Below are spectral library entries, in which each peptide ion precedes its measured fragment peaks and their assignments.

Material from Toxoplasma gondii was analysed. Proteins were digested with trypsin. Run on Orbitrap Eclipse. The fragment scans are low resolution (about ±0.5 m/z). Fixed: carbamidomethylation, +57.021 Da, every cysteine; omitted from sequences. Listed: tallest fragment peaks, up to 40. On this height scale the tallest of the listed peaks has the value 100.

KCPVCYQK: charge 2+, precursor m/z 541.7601
84.0 51
85.1 10
101.2 10 a1
129.1 100 y1-H2O
130.1 26
133.0 10
136.1 10 imm(Y)
147.1 12 y1
271.1 12 b2-H2O
272.2 21 b2-NH3
273.2 8
274.1 7
275.3 7
289.2 17 b2
290.2 9
291.2 9
357.2 9
358.2 8
359.2 8
438.3 7 y3
478.8 11
485.4 17 b4
504.5 8
522.4 8
525.5 8
534.2 11
535.0 12
543.9 27
598.4 9 y4
599.4 11
600.3 15
647.3 7
679.1 10
727.6 11
794.5 33 y6
795.5 43
796.5 91
797.5 23
956.5 27
957.5 10
Confidence: 0.99

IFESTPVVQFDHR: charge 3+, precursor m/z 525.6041
120.0 82 imm(F)
157.1 30 y2^2 or y1-H2O
169.1 26
171.2 38
175.1 38 y1
185.1 75
199.2 69
200.1 18
227.1 44
233.1 75 a2
261.2 21 b2
277.1 21
284.2 34
312.2 74 y2
439.3 27 y11^3
499.4 85 y8^2
516.4 21
540.8 22 y9-H2O^2
550.0 24 y9^2
554.3 38
574.4 29 y4
648.7 22
667.4 99
668.5 32
702.4 44 y5
723.4 35
724.5 35
758.5 21
766.5 100
767.5 43
801.5 51 y6
802.5 25 y6+i
822.5 55
823.5 57
824.5 32
865.6 44
866.6 37
936.6 33
997.7 90 y8
998.7 46 y8+i
Confidence: 0.99